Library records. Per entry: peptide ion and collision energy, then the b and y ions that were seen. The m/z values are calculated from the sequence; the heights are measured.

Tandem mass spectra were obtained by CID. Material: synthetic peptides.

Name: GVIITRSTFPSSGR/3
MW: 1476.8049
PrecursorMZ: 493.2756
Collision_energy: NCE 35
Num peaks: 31
157.10 5 b(2)+
232.14 2 y(2)+
252.13 64 y(5)++
270.18 21 b(3)+
319.17 3 y(3)+
320.71 6 b(6)++
325.67 36 y(6)++
364.23 2 b(7)++
376.19 2 y(7)++
383.27 13 b(4)+
406.20 16 y(4)+
414.75 25 b(8)++
419.71 3 y(8)++
484.31 51 b(5)+
488.28 5 b(9)++
497.76 1 y(9)++
503.26 100 y(5)+
536.81 8 b(10)++
548.28 39 y(10)++
580.33 1 b(11)++
604.82 95 y(11)++
623.84 5 b(12)++
640.41 15 b(6)+
650.33 23 y(6)+
652.35 11 b(13)++
661.36 63 y(12)++
710.90 2 y(13)++
727.45 2 b(7)+
828.49 17 b(8)+
838.41 5 y(8)+
975.56 23 b(9)+

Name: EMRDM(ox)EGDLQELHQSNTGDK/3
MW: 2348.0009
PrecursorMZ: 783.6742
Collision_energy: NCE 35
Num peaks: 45
262.14 6 y(2)+
319.16 6 y(3)+
404.65 3 b(6)++
417.19 3 b(3)+
420.21 9 y(4)+
433.16 3 b(7)++
443.70 26 y(8)++
490.68 9 b(8)++
500.25 15 y(9)++
532.22 12 b(4)+
534.25 12 y(5)+
547.22 9 b(9)++
564.77 15 y(10)++
611.25 21 b(10)++
621.28 56 y(6)+
628.80 9 y(11)++
675.77 35 b(11)++
679.25 6 b(5)+
685.34 100 y(12)++
732.31 44 b(12)++
742.85 15 y(13)++
749.34 59 y(7)+
771.36 59 y(14)++
800.84 32 b(13)++
808.30 9 b(6)+
835.88 6 y(15)++
865.32 38 b(7)+
886.40 76 y(8)+
908.39 6 b(15)++
909.40 12 y(16)++
965.41 15 b(16)++
966.92 9 y(17)++
980.34 71 b(8)+
999.49 21 y(9)+
1015.93 3 b(17)++
1044.44 9 b(18)++
1044.97 6 y(18)++
1093.43 35 b(9)+
1101.95 41 b(19)++
1110.49 12 y(19)++
1128.53 21 y(10)+
1221.49 9 b(10)+
1256.59 3 y(11)+
1350.53 12 b(11)+
1463.61 12 b(12)+

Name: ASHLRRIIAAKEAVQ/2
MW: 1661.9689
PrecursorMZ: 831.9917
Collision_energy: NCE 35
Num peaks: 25
296.14 4 b(3)+
409.22 6 b(4)+
446.22 2 y(4)+
471.78 6 y(9)++
474.30 2 b(8)++
509.82 6 b(9)++
545.34 4 b(10)++
565.32 11 b(5)+
574.32 13 y(5)+
609.38 92 b(11)++
627.89 4 y(11)++
645.36 11 y(6)+
673.90 83 b(12)++
684.43 11 y(12)++
709.42 64 b(13)++
716.39 13 y(7)+
721.42 9 b(6)+
752.96 15 y(13)++
758.96 100 b(14)++
796.47 13 y(14)++
942.56 4 y(9)+
947.59 6 b(8)+
1018.63 6 b(9)+
1089.66 15 b(10)+
1098.66 15 y(10)+

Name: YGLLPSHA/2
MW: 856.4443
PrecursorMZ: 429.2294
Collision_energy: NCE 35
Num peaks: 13
221.09 13 b(2)+
227.11 3 y(2)+
314.15 2 y(3)+
319.19 3 y(6)++
334.18 36 b(3)+
347.70 1 y(7)++
384.71 6 b(7)++
411.20 100 y(4)+
447.26 29 b(4)+
524.28 34 y(5)+
544.31 2 b(5)+
637.37 16 y(6)+
694.39 7 y(7)+

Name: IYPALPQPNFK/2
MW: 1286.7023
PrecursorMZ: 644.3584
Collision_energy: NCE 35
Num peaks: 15
277.15 6 b(2)+
294.18 2 y(2)+
445.24 2 b(4)+
457.76 4 y(8)++
505.28 4 y(4)+
506.28 100 y(9)++
558.33 21 b(5)+
587.82 4 y(10)++
633.34 4 y(5)+
730.39 29 y(6)+
783.44 4 b(7)+
843.47 4 y(7)+
994.54 6 b(9)+
1011.56 13 y(9)+
1141.60 2 b(10)+

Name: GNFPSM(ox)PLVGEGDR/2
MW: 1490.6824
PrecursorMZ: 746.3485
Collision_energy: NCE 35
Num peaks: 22
319.14 3 b(3)+
347.17 5 y(3)+
416.19 1 b(4)+
476.21 2 y(4)+
495.24 1 y(9)++
503.22 2 b(5)+
533.23 37 y(5)+
538.76 2 y(10)++
587.28 100 y(11)++
632.30 22 y(6)+
650.26 12 b(6)+
660.82 53 y(12)++
717.84 23 y(13)++
842.44 49 y(8)+
860.40 5 b(8)+
959.47 15 b(9)+
989.47 4 y(9)+
1016.49 3 b(10)+
1076.50 4 y(10)+
1145.53 5 b(11)+
1173.56 23 y(11)+
1317.58 6 b(13)+

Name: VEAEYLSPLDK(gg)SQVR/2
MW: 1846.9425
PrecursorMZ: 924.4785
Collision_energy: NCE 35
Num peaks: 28
300.16 2 b(3)+
402.25 2 y(3)+
429.20 3 b(4)+
489.28 8 y(4)+
528.79 4 y(8)++
572.31 3 y(9)++
592.26 5 b(5)+
628.85 2 y(10)++
705.35 10 b(6)+
710.38 6 y(11)++
731.42 19 y(5)+
774.90 9 y(12)++
792.38 6 b(7)+
810.42 14 y(13)++
846.44 10 y(6)+
874.94 1 y(14)++
889.43 2 b(8)+
959.53 3 y(7)+
1002.51 2 b(9)+
1056.58 100 y(8)+
1117.54 4 b(10)+
1143.61 89 y(9)+
1256.70 24 y(10)+
1359.68 3 b(11)+
1419.76 10 y(11)+
1446.71 2 b(12)+
1574.77 1 b(13)+
1673.84 4 b(14)+

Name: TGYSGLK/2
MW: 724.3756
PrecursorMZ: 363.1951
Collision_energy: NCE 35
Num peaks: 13
147.11 4 y(1)+
159.08 33 b(2)+
260.20 2 y(2)+
284.16 5 y(5)++
312.67 3 y(6)++
317.22 7 y(3)+
322.14 12 b(3)+
404.25 32 y(4)+
409.17 3 b(4)+
466.19 1 b(5)+
567.31 100 y(5)+
579.28 3 b(6)+
624.34 40 y(6)+

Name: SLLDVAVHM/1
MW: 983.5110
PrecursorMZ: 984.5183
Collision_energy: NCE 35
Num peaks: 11
287.12 12 y(2)+
386.19 12 y(3)+
429.23 5 b(4)+
457.22 16 y(4)+
528.30 7 b(5)+
556.29 17 y(5)+
599.34 32 b(6)+
671.32 7 y(6)+
698.41 36 b(7)+
784.40 7 y(7)+
835.47 100 b(8)+

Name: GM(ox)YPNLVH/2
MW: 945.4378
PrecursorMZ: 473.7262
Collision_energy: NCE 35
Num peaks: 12
156.08 3 y(1)+
205.06 38 b(2)+
255.15 4 y(2)+
368.23 51 y(3)+
371.70 7 y(6)++
445.22 6 y(7)++
465.18 16 b(4)+
482.27 3 y(4)+
579.32 100 y(5)+
692.31 3 b(6)+
742.39 85 y(6)+
791.38 4 b(7)+

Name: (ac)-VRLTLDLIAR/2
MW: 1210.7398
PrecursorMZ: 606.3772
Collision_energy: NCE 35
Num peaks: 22
175.12 3 y(1)+
246.16 2 y(2)+
298.19 7 b(2)+
359.24 2 y(3)+
370.72 4 b(6)++
401.25 1 y(7)++
411.27 2 b(3)+
427.26 1 b(7)++
472.32 94 y(4)+
483.80 2 b(8)++
512.32 1 b(4)+
519.32 3 b(9)++
535.84 2 y(9)++
587.35 11 y(5)+
625.40 2 b(5)+
700.44 6 y(6)+
740.43 100 b(6)+
801.48 18 y(7)+
853.51 17 b(7)+
914.57 17 y(8)+
966.60 11 b(8)+
1037.64 14 b(9)+

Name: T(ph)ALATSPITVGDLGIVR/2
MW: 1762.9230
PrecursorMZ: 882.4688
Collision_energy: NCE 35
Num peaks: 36
253.06 2 b(2)+
274.19 6 y(2)+
366.14 24 b(3)+
387.27 5 y(3)+
414.75 1 y(8)++
437.18 6 b(4)+
444.29 16 y(4)+
465.27 1 y(9)++
538.23 8 b(5)+
557.38 17 y(5)+
570.34 4 y(11)++
613.86 7 y(12)++
625.26 7 b(6)+
664.38 9 y(13)++
672.40 20 y(6)+
699.90 24 y(14)++
722.31 13 b(7)+
729.43 91 y(7)+
756.44 31 y(15)++
791.96 10 y(16)++
828.49 39 y(8)+
835.40 21 b(8)+
929.54 27 y(9)+
936.44 7 b(9)+
1035.51 8 b(10)+
1042.63 8 y(10)+
1092.53 2 b(11)+
1139.68 100 y(11)+
1207.56 2 b(12)+
1226.71 60 y(12)+
1320.64 3 b(13)+
1327.76 32 y(13)+
1377.67 1 b(14)+
1398.80 29 y(14)+
1490.75 2 b(15)+
1589.82 4 b(16)+